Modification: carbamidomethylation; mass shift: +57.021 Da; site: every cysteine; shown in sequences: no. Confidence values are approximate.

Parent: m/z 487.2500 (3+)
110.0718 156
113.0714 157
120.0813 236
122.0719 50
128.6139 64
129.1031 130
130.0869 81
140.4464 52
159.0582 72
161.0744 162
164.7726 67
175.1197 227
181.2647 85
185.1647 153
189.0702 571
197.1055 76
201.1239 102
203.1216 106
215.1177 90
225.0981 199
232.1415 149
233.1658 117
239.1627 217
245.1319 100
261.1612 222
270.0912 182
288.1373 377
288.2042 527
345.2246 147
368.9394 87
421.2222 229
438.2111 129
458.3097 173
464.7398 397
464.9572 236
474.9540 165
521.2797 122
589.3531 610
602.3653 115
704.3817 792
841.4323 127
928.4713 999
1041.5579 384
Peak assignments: 175.1197 y1 +R | 232.1415 y2 +G | 345.2246 y3 +L | 458.3097 y4 +L | 589.3531 y5 +M | 704.3817 y6 +D | 841.4323 y7 +H | 421.2222 y7^2+ | 928.4713 y8 +S | 464.7398 y8^2+ | 1041.5579 y9 +I | 521.2797 y9^2+ | 189.0702 b2 +MG | 215.1177 y2-NH3 | 161.0744 a2 | 197.1055 internal SH-CO | 201.1239 internal IS | 225.0981 internal SH | 245.1319 internal ML | 288.1373 internal GMV | 110.0718 imm. H
Match: MGMVISHDMLLGR 90%
Calculated mass: 1458.7145 Da
Mass error: +9.3 ppm
Bonds covered: 10 of 12
Species: Homo sapiens
Order taken from the database: M1-G2, M3-V4

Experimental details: This one is from Homo sapiens. Ion dissociation was performed by HCD.